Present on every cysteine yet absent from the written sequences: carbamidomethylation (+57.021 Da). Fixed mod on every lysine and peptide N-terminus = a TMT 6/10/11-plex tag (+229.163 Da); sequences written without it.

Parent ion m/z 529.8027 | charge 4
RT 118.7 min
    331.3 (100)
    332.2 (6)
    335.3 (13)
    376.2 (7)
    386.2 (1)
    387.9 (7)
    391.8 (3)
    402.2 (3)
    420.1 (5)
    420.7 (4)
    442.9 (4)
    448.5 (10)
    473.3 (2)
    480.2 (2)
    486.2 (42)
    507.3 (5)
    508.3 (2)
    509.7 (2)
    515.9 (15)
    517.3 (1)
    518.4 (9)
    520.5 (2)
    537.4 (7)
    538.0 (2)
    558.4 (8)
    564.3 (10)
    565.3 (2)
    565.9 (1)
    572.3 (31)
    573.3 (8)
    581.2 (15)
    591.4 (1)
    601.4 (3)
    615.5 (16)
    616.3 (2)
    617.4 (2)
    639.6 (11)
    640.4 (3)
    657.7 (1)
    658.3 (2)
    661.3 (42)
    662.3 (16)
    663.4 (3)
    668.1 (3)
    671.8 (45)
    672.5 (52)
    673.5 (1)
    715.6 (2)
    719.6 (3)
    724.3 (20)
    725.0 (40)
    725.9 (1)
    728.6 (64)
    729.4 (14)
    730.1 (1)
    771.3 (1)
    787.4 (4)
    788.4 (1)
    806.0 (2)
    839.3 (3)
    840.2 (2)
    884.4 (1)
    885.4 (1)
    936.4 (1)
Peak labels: y1 (376.2); y2 (507.3); y3 (564.3); y4 (661.3); y4^2 (331.3); y5^2 (387.9); y10^2 (639.6); y11^2 (668.1); y12^2 (724.3); b2 (402.2); b4 (572.3); b5^2 (335.3); b7 (839.3); b11^2 (615.5); b12^2 (671.8); b13^2 (728.6); y3 isotope (565.3); b4 isotope (573.3); y4 isotope (662.3)
ID: GDP(ox)GPP(ox)GPPPVILPGMK
Estimated probability: 70%
Other candidates: other [30%]

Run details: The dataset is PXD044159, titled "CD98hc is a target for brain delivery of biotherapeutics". Organism(s): Homo sapiens. Proteins were digested with trypsin. Recorded with CID fragmentation (instrument: Orbitrap Fusion). Low-resolution MS/MS; allow 0.5 m/z on fragment masses.